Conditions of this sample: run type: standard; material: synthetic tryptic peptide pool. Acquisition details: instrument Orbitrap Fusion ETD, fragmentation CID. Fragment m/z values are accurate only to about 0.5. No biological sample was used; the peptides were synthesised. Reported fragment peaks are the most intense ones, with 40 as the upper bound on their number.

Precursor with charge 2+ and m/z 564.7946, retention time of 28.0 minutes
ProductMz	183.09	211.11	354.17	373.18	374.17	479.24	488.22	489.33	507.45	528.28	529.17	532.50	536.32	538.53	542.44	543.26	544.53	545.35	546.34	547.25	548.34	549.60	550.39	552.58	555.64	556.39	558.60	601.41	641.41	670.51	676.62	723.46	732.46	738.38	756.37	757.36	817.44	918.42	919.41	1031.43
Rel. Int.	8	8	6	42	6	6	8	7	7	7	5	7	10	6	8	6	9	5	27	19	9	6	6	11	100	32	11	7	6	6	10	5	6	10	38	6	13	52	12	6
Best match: PLTSELDPEK
Certainty: 99%
Modifications: none; Elemental formula: C49H81N11O19; Calculated mass: 1127.5710 Da; Error: +3.2 ppm; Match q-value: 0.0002; Measured neutral mass: 1127.575 Da; Termini: one end was not made by the enzyme; Residues whose order the peaks leave open: S4-E5, P8-K10
Peak identities: {"373.18": "y3+", "488.22": "y4+", "601.41": "y5+", "817.44": "y7+", "918.42": "y8+", "1031.43": "y9+", "211.11": "b2+", "528.28": "b5+", "641.41": "b6+", "756.37": "b7+", "738.38": "b7-H2O+", "183.09": "a2+", "555.64": "precursor-H2O++", "374.17": "y3+ isotope", "757.36": "b7+ isotope", "919.41": "y8+ isotope"}